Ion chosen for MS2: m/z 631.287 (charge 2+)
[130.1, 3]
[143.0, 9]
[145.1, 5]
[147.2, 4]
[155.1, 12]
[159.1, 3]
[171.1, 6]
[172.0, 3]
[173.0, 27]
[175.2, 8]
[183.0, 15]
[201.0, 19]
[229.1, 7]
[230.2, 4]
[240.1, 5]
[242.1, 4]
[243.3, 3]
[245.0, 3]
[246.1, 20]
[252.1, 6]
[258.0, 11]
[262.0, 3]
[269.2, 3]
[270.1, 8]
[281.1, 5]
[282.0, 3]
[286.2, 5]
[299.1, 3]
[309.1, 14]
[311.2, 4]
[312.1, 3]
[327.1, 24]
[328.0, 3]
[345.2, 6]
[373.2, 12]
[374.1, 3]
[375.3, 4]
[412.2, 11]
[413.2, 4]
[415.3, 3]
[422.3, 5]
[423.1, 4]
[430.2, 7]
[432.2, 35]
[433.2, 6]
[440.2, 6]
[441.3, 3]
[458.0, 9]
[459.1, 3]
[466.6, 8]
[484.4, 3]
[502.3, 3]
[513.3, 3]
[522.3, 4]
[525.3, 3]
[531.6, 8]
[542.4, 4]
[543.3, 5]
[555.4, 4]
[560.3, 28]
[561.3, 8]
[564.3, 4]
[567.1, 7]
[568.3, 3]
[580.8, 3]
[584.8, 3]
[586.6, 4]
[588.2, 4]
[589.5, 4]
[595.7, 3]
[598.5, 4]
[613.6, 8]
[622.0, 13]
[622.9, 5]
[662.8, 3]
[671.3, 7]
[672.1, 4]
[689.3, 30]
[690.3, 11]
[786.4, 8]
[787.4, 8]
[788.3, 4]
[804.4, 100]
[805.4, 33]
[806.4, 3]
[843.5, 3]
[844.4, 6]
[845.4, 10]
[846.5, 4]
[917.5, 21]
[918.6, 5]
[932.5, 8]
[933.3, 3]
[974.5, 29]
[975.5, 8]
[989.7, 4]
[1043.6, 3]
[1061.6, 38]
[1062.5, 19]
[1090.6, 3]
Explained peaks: 175.2 [y1]; 246.1 [y2]; 375.3 [y3]; 432.2 [y4]; 560.3 [y5]; 689.3 [y6]; 804.4 [y7]; 917.5 [y8]; 974.5 [y9]; 1061.6 [y10]; 201.0 [b2]; 229.1 [y2-NH3]; 543.3 [y5-NH3]; 671.3 [y6-H2O]; 786.4 [y7-H2O]; 1043.6 [y10-H2O]; 183.0 [b2-H2O]; 270.1 [b3-H2O]; 327.1 [b4-H2O]; 440.2 [b5-H2O]; 173.0 [a2]; 430.2 [a5]; 433.2 [y4 isotope]; 561.3 [y5 isotope]; 672.1 [y6-H2O isotope]; 690.3 [y6 isotope]; 805.4 [y7 isotope]; 918.6 [y8 isotope]; 975.5 [y9 isotope]; 1062.5 [y10 isotope]
Sequence: EASGLDEQGEAR
Match probability: 99%
Other possibilities: none
Mods: none | Explained intensity: 60% | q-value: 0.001 | Protein: Cell adhesion molecule 4 (Cadm4, Q8R464) | Protein's organism: Mus musculus | Measured neutral mass: 1260.559 Da

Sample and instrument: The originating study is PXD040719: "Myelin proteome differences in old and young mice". The sample originates from Mus musculus. Experimental condition: strain: C57BL/6J; material: sciatic nerve myelin fraction (pooled nerves); extract: myelin isolated by sucrose gradient ultracentrifugation. Proteolysis was carried out with trypsin. Precursors were fragmented using HCD; instrument: Orbitrap Fusion Lumos. Fragment tolerance: 0.5 m/z.